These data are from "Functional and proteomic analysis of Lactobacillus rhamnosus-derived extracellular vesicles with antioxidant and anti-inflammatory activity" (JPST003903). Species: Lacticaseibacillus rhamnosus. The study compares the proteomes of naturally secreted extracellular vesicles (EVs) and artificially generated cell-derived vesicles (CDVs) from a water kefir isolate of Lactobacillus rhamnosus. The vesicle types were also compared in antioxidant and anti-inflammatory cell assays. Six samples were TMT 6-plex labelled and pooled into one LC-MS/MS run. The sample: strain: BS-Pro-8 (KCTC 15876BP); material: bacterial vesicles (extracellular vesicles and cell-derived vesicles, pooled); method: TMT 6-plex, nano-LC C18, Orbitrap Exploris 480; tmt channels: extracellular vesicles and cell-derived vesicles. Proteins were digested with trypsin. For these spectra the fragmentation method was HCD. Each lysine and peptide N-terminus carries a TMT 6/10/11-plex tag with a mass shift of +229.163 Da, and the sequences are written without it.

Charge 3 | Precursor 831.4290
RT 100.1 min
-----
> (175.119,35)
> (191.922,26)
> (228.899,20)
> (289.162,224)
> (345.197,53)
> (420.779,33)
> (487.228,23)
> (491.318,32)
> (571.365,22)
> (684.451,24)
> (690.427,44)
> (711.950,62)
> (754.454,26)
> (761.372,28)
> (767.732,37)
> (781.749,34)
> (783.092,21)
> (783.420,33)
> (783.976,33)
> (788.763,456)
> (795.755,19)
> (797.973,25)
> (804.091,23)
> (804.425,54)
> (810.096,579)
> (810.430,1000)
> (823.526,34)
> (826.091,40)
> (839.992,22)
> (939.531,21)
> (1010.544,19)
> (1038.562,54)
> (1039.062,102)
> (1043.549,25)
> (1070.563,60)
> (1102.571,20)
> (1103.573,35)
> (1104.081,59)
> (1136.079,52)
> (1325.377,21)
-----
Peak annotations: 810.430: parent-CH4SO+++ isotope; 810.096: parent-CH4SO+++; 289.162: y2+; 345.197: b1+; 690.427: b10++; 175.119: y1+; 823.526: b5-NH3+; 420.779: b5++; 754.454: b11++; 797.973: b12++; 684.451: b4+; 487.228: y4-CH4SO+; 571.365: b3+; 1102.571: b17++
Peptide call: DIILRPIVTEQSM[Oxidation]AEM[Oxidation]DNR
P(correct): 0.99
Mods: oxidation on M13 and oxidation on M16
Chemical formula: C101[13C]4H179N28[15N]O36S2
Calculated mass: 2491.2614 Da
Precursor mass error: +1.5 ppm
Share of listed intensity explained: 61%
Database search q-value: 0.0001
Protein match: Large ribosomal subunit protein uL23 (rplW, J7MDS4)
Taxon: Lacticaseibacillus rhamnosus
Order not shown by the fragments: P6-E10, M13-D17